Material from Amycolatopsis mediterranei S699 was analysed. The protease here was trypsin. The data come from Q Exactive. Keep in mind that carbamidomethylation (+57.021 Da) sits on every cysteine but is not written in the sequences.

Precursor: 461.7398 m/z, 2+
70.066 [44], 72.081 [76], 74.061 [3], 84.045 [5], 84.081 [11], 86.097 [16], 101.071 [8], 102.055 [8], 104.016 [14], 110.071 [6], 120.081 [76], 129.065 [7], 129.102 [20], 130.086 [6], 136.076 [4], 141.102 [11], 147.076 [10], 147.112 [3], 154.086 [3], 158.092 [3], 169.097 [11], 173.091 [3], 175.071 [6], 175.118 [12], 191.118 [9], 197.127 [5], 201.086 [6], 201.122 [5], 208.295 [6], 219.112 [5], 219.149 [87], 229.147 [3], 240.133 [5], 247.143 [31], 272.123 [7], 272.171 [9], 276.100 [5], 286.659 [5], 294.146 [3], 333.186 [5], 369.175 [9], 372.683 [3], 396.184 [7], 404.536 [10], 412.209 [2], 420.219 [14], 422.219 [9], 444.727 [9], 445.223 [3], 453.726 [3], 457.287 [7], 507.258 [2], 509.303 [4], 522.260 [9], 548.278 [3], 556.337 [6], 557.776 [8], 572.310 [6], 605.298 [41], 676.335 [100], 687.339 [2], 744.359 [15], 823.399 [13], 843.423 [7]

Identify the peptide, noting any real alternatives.
* VFAGQSTGR, 99%

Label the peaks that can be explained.
175.118 is y1, 333.186 is y3, 420.219 is y4, 548.278 is y5, 605.298 is y6, 676.335 is y7, 823.399 is y8, 412.209 is y8 2+, 247.143 is b2, 158.092 is y1-NH3, 294.146 is y6-H2O 2+, 219.149 is a2, 129.065 is internal-AG, 191.118 is internal-FA-CO, 219.112 is internal-FA, 72.081 is V immonium, 74.061 is T immonium, 84.045 is Q-NH3 immonium, 101.071 is Q immonium, 120.081 is F immonium